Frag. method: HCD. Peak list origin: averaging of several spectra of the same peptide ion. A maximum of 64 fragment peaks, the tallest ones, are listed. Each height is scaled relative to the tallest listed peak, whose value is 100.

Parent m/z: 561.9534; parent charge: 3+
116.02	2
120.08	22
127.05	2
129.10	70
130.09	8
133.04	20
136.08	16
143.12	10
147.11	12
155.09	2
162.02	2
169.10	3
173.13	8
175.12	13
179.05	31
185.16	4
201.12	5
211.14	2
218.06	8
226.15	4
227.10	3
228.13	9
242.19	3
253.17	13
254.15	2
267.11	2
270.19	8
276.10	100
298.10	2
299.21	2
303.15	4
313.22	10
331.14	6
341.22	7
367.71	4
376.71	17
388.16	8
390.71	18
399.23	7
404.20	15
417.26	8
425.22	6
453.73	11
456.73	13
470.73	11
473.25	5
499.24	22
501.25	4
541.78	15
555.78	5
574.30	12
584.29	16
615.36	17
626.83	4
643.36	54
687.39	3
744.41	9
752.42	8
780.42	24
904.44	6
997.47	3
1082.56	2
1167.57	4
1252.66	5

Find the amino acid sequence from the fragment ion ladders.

The precursor ion (m/z 561.9534, charge 3+) has a neutral mass of 1682.838 Da.

y fragments, read from the C-terminus, starting with one water and one proton (19.018):
y ion 179.05: +160.03 = a gap consistent with C + G
y ion 276.10: +97.05 = P
y ion 404.20: +128.10 = K
y ion 574.30: +170.10 = a gap consistent with A + V, or G + L/I
y ion 687.39: +113.09 = L/I
y ion 744.41: +57.02 = G
y ion 904.44: +160.03 = a gap consistent with C + G
Step from the final y ion to the whole peptide (MH+): 779.41 = a gap (residues unknown)

b series read N-terminus first; origin at a proton (1.007):
b2 270.19: +269.18 = a gap consistent with L/I + R
b3 417.26: +147.07 = F
b5 643.36: +226.10 = a gap consistent with E + P
b6 780.42: +137.06 = H
b8 997.47: +217.05 = a gap consistent with C + N
b10 1167.57: +170.10 = a gap consistent with A + V, or G + L/I

Given the precursor mass, the b ion at 1167.57 and the y ion at 574.30 break bonds that are 57.02 apart: G
Given the precursor mass, the b ion at 1167.57 and the y ion at 404.20 break bonds that are 113.08 apart: L/I

Together the steps give <269.18>F<226.10>H<160.03>GLGLKP<160.03>, with each open stretch written as its mass. L stands for leucine or isoleucine, which have the same mass.

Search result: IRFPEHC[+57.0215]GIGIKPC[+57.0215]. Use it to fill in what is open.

IR weighs 269.185, for the gap of 269.18.
PE weighs 226.095, for the gap of 226.10.
C[+57.0215] weighs 160.031, for the gap of 160.03.
C[+57.0215] weighs 160.031, for the gap of 160.03.
The whole peptide comes to 1682.839 Da, against 1682.838 measured.

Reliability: 99%
Fragment matches:
120.08: F immonium
133.04: C(cam) immonium
179.05: y1
218.06: internal C[+57.0215]G
226.15: internal KP
227.10: internal PE
228.13: internal GIG
242.19: internal IK
253.17: b2-NH3
267.11: internal EH
270.19: b2
276.10: y2
298.10: internal HC[+57.0215]
299.21: internal GIK
331.14: internal C[+57.0215]GI
341.22: internal GIGI
388.16: internal C[+57.0215]GIG
390.71: b6^2
404.20: y3
417.26: b3
470.73: b7^2
499.24: b8^2
555.78: b9^2
574.30: y5
584.29: b10^2
615.36: a5
643.36: b5
687.39: y6
744.41: y7
752.42: a6
780.42: b6
904.44: y8
997.47: b8
1167.57: b10